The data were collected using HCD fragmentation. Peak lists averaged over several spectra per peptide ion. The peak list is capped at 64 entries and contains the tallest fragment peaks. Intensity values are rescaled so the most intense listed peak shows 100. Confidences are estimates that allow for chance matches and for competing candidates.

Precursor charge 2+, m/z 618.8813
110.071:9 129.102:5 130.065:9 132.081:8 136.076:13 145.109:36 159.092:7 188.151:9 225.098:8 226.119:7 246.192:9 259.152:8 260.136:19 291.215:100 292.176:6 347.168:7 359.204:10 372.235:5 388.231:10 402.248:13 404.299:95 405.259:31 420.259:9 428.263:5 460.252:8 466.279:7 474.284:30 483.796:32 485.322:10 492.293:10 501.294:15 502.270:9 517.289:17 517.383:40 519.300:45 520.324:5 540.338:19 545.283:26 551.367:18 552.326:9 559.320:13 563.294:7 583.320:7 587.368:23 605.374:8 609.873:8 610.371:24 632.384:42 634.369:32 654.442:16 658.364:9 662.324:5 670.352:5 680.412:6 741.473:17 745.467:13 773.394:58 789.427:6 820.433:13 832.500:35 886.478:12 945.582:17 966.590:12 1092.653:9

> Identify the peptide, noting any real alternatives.
(itraq4)-FLSLLNNK(itraq4), 0.99

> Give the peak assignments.
145.109 -> cleaved tag; 291.215 -> y1; 292.176 -> b1; 388.231 -> y2-17; 405.259 -> b2; 474.284 -> b3-18; 492.293 -> b3; 501.294 -> y3-18; 502.270 -> y3-17; 519.300 -> y3; 587.368 -> b4-18; 605.374 -> b4; 609.873 -> precursor-18(2+); 610.371 -> precursor-17(2+); 632.384 -> y4; 745.467 -> y5; 832.500 -> b6; 945.582 -> y7

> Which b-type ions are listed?
b1, b2, b3, b4 and b6.

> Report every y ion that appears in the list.
y1, y3, y4, y5 and y7.

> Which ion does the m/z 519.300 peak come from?
At m/z 519.300: y3, corresponding to the last 3 residues (NNK), charge 1+.